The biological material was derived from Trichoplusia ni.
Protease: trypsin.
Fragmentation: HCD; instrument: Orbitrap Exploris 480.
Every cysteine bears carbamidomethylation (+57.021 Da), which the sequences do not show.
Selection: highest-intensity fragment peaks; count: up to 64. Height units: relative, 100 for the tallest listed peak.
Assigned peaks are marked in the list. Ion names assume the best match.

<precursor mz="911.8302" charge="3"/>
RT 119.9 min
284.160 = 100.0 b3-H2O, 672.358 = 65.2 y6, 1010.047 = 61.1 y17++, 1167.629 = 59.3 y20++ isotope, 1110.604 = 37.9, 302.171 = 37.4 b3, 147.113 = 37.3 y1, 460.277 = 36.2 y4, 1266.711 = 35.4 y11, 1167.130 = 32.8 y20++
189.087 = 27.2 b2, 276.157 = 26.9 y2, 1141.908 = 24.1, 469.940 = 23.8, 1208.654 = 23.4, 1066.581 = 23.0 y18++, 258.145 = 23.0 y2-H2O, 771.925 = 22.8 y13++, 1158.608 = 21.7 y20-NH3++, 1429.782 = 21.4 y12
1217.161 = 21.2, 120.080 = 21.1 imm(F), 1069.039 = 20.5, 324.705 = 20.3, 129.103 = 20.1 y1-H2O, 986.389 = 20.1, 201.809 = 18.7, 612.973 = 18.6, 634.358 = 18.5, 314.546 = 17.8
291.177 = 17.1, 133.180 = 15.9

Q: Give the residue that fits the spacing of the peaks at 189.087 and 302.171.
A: The spacing of 113.084 matches leucine or isoleucine (L/I), whose residue mass is 113.084.

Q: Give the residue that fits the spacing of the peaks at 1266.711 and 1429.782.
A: Delta = 163.071; match: tyrosine (Y) (residue mass 163.063).

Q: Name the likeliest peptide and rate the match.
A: STLVNSLFLTDLYPERVIPDAIEK
Probability correct: 98%
Alternative assignments: none in contention

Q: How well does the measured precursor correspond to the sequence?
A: Against the calculated m/z of 911.8285, the error is +1.9 ppm.

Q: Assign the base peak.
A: m/z 284.160, ion b3-H2O, the first 3 residues (STL), charge 1+ after loss of water.

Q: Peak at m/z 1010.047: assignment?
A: That peak, m/z 1010.047, is y17++: the last 17 residues (FLTDLYPERVIPDAIEK), charge 2+.

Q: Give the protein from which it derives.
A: Septin (LOC113502968, A0A7E5WJQ3), residues 52 to 75.